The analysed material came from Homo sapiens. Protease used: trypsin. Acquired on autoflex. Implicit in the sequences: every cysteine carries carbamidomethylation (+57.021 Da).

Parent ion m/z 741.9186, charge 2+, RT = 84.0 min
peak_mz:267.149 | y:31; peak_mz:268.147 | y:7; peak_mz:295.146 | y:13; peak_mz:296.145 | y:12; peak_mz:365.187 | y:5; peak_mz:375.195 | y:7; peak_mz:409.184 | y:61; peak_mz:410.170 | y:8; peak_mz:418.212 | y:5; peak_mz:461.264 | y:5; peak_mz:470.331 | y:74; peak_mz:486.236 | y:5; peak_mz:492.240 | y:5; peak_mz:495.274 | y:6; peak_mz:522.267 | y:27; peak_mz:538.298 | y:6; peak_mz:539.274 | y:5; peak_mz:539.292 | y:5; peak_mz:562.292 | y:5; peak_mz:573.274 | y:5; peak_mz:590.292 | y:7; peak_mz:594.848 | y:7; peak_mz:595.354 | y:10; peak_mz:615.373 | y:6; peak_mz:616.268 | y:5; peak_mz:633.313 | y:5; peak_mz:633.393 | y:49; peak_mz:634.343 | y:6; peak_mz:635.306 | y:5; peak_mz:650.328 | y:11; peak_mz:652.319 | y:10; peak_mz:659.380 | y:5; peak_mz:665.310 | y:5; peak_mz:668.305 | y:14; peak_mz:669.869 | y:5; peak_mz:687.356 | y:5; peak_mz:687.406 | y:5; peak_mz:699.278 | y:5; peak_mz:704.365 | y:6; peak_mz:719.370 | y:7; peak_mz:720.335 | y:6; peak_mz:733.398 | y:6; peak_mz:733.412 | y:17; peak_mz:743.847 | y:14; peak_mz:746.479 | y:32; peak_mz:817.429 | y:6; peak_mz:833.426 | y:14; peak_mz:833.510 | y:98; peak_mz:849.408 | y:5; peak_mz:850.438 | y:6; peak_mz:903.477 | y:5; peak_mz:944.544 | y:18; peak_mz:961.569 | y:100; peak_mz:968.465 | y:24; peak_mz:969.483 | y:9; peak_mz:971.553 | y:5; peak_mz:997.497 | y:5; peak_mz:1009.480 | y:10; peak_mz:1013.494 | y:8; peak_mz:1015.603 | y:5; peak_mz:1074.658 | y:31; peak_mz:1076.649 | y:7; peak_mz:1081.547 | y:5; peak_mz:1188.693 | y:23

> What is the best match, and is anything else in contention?
FFNLQSLYPLLK
Probability: 99%

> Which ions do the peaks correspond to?
267.149 → a2
295.146 → b2
409.184 → b3
470.331 → y4
492.240 → internal QSLY
522.267 → b4
594.848 → y10²⁺
595.354 → y10²⁺ 13C
633.393 → y5
650.328 → b5
659.380 → y11-H2O²⁺
720.335 → b6-NH3
733.412 → prec-NH3²⁺
746.479 → y6
833.426 → b7-NH3
833.510 → y7
850.438 → b7
944.544 → y8-NH3
961.569 → y8
1013.494 → b8
1074.658 → y9
1188.693 → y10

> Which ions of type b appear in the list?
b2, b3, b4, b5, b7 and b8.

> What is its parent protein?
Carbohydrate sulfotransferase 4 (CHST4, Q8NCG5), residues 181 to 192.

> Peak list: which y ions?
y4, y5, y6, y7, y8, y9 and y10.